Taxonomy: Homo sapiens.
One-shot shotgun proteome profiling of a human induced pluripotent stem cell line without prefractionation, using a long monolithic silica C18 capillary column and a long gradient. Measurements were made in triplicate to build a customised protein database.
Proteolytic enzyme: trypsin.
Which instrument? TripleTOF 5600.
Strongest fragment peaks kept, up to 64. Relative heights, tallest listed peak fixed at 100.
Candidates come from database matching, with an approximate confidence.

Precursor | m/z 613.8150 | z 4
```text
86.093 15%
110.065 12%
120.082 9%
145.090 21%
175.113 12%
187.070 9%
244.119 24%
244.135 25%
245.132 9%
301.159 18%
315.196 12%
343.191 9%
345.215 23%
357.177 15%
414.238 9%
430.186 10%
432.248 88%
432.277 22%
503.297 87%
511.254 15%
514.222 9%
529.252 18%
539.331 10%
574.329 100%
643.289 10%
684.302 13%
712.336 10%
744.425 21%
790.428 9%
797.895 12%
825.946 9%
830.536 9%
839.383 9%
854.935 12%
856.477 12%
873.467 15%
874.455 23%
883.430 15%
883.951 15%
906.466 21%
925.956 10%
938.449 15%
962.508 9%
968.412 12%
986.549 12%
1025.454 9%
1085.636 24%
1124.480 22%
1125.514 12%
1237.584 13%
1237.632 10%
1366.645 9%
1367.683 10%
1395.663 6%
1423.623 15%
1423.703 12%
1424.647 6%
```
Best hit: TAAVGEIC[+57.0215]EEGLHVLEGLAASGLR
Match confidence: 0.90
Modifications: carbamidomethylation on C8; Elemental formula: C104H174N30O36S; Calculated mass: 2451.2428 Da; Explained intensity: 49%; Bonds covered: 12 of 23; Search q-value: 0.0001; Source protein: tRNA (guanine(26)-N(2))-dimethyltransferase (TRMT1, Q9NXH9); Protein positions: 143-166; Neutral mass: 2451.231 Da; Order taken from the database: T1-V4, G5-E6, I7-C8, E9-H13, G22-R24
Assigned peaks: 345.22 is y3+ | 432.25 is y4+ | 503.30 is y5+ | 574.33 is y6+ | 744.43 is y8+ | 873.47 is y9+ | 986.55 is y10+ | 1085.64 is y11+ | 825.95 is y16++ | 962.51 is y18++ | 343.19 is b4+ | 529.25 is b6+ | 684.30 is b13++ | 883.43 is b17++ | 414.24 is y4-H2O+ | 511.25 is b6-H2O+ | 187.07 is internal-GE | 86.09 is immonium L/I